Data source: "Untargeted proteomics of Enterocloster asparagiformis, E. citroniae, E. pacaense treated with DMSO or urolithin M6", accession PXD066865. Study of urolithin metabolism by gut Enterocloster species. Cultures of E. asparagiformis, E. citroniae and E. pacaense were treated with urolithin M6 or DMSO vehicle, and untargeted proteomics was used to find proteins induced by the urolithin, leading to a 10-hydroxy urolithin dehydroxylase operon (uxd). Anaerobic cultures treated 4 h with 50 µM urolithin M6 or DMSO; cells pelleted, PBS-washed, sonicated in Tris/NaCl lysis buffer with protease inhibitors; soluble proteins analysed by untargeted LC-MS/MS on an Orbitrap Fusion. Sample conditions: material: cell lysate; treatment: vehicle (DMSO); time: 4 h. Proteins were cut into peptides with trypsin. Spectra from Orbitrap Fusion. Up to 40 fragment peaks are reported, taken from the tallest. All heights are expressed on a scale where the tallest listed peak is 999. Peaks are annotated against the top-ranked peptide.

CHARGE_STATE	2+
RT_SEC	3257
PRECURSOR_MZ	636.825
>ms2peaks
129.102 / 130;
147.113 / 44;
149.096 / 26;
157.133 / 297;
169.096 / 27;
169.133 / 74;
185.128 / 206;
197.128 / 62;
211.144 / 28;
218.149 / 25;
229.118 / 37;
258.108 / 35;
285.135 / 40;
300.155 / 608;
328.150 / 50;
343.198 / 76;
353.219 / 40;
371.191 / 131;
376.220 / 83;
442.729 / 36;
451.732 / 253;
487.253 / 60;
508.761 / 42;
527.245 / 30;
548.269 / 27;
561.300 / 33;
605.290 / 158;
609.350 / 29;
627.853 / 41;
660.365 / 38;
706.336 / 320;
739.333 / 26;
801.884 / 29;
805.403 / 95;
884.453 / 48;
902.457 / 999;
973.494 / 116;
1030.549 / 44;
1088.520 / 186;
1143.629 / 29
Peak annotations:
ion	m/z
y1 +K	147.113
y2 +A	218.149
y4 +TG	376.220
y6 +GD	548.269
y7 +G	605.290
y8 +T	706.336
y9 +V	805.403
y10 +P	902.457
y10^2+	451.732
y11 +A	973.494
y11^2+	487.253
y12 +D	1088.520
b2 +AL	185.128
b3 +D	300.155
b4 +A	371.191
y1-H2O	129.102
y10-H2O	884.453
y10-H2O^2+	442.729
a2	157.133
a4	343.198
AP internal	169.096
PV-CO internal	169.133
PV internal	197.128
LD internal	229.118
PVTGGD internal	527.245
Candidate: ALDAPVTGGDTGAK
Confidence in the match: 0.99
Modifications: none; Elemental formula: C53H89N15O21; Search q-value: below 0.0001; From protein: Phosphogluconate dehydrogenase (Decarboxylating), NAD binding domain protein (CLOSTASPAR_06528, C0DB73); Protein's organism: [Clostridium] asparagiforme; Neutral mass: 1271.635 Da; Order taken from the database: A1-L2, G9-D10, T11-G12